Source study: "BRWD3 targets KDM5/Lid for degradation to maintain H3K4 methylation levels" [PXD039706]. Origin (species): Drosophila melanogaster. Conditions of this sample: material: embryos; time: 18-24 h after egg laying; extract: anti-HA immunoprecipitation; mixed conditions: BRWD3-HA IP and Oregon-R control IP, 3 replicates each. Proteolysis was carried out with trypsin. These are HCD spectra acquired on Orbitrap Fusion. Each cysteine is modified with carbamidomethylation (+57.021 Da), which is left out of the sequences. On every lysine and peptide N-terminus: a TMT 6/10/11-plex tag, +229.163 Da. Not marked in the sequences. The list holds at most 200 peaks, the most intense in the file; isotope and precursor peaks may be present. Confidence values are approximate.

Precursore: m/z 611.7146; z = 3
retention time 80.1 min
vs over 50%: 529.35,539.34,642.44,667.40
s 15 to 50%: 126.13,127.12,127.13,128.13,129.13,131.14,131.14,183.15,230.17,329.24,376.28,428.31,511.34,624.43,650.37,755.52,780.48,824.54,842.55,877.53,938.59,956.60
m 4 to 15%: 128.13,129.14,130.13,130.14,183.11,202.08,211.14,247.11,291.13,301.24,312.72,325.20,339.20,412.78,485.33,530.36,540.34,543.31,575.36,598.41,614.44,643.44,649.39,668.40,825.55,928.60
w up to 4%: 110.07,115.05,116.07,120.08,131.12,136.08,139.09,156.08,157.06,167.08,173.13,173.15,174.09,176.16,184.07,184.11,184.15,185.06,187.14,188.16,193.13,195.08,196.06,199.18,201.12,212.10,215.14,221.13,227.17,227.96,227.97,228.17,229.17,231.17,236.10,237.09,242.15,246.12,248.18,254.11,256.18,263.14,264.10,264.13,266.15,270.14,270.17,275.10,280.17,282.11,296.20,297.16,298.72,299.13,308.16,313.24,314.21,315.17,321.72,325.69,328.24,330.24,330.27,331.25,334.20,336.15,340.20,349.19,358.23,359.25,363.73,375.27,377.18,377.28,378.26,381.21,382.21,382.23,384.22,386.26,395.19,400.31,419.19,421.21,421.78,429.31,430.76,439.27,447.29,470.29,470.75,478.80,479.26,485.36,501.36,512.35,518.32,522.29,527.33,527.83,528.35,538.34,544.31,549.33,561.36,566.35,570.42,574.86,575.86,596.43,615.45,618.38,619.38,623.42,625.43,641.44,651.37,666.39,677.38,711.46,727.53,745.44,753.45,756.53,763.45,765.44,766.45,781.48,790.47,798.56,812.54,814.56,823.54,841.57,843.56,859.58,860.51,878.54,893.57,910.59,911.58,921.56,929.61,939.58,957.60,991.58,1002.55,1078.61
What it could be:
1) VVTIISNPLQYK (prob. 99%)
PTMs: only the fixed ones
Mass error: +2.3 ppm
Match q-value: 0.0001
Neutral mass: 1832.122 Da
Fragment ions: {"126.13": "reporter", "127.12": "reporter", "127.13": "reporter", "128.13": "reporter", "128.13": "reporter", "129.13": "reporter", "129.14": "reporter", "130.13": "reporter", "130.14": "reporter", "131.14": "reporter", "131.14": "reporter", "136.08": "imm Y", "173.13": "internal VT-CO", "174.09": "internal SN-CO", "183.11": "internal VT-H2O", "183.15": "internal PL-CO", "184.07": "internal SN-H2O", "184.11": "internal NP-CO", "184.15": "internal PL-CO isotope", "187.14": "internal TI-CO", "199.18": "internal II-CO", "201.12": "internal VT", "202.08": "internal SN", "211.14": "internal PL", "212.10": "internal NP", "215.14": "internal TI", "227.17": "internal II", "230.17": "intact tag", "231.17": "intact tag isotope", "242.15": "internal LQ", "270.17": "y2++", "296.20": "internal VTI-H2O", "297.16": "internal ISN-H2O", "299.13": "internal SNP", "301.24": "a1", "314.21": "internal VTI", "315.17": "internal ISN", "325.69": "y3-NH3++", "329.24": "b1", "330.24": "b1 isotope", "334.20": "y3++", "339.20": "internal PLQ", "340.20": "internal PLQ isotope", "359.25": "y1-NH3", "376.28": "y1", "377.28": "y1 isotope", "382.23": "y4-NH3++", "400.31": "a2", "428.31": "b2", "429.31": "b2 isotope", "430.76": "y5-NH3++", "439.27": "y5++", "501.36": "a3", "511.34": "b3-H2O", "512.35": "b3-H2O isotope", "529.35": "b3", "530.36": "b3 isotope", "539.34": "y2", "540.34": "y2 isotope", "614.44": "a4", "615.45": "a4 isotope", "624.43": "b4-H2O", "625.43": "b4-H2O isotope", "642.44": "b4", "643.44": "b4 isotope", "649.39": "y3-H2O", "650.37": "y3-NH3", "651.37": "y3-NH3 isotope", "667.40": "y3", "668.40": "y3 isotope", "727.53": "a5", "755.52": "b5", "756.53": "b5 isotope", "763.45": "y4-NH3", "780.48": "y4", "781.48": "y4 isotope", "814.56": "a6", "824.54": "b6-H2O", "825.55": "b6-H2O isotope", "842.55": "b6", "843.56": "b6 isotope", "860.51": "y5-NH3", "877.53": "y5", "878.54": "y5 isotope", "928.60": "a7", "929.61": "a7 isotope", "938.59": "b7-H2O", "956.60": "b7", "957.60": "b7 isotope", "991.58": "y6", "1078.61": "y7"}